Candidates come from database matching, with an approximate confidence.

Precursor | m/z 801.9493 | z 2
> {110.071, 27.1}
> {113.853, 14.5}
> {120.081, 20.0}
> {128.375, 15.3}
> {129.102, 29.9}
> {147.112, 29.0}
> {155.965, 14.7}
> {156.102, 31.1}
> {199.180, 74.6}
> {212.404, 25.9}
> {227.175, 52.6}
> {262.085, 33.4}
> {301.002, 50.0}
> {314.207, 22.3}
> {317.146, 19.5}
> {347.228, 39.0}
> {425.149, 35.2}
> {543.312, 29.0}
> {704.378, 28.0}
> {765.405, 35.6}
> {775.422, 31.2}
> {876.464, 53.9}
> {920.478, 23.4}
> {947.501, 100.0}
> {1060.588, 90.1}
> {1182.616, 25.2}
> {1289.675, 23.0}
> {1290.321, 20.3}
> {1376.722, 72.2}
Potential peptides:
1) LLSTQLATADELK[+72.0211]K 0.90
PTMs: lactylation on K13
Molecular formula: C70H123N17O25
Monoisotopic mass: 1601.8876 Da
Mass error: -2.2 ppm
Intensity explained: 63%
Bond coverage: 9 of 13
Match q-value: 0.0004
Protein match: Pyruvate dehydrogenase E1 component subunit alpha (LOC113210287, A0A6J1SZS7)
Order not shown by the fragments: T4-Q5, D10-L12
Peak annotations:
y1 +K: 147.112
y2 +K[+72.0211]: 347.228
y5 +DEL: 704.378
y6 +A: 775.422
y7 +T: 876.464
y8 +A: 947.501
y9 +L: 1060.588
y12 +STQ: 1376.722
b2 +LL: 227.175
b3 +S: 314.207
b5 +TQ: 543.312
y1-18: 129.102
a2: 199.180
STQ internal: 317.146

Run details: Biological source: Frankliniella sp. BIOUG14947-G11. Digestion of the proteins employed trypsin. MS instrument: Q Exactive HF | fragmentation: HCD.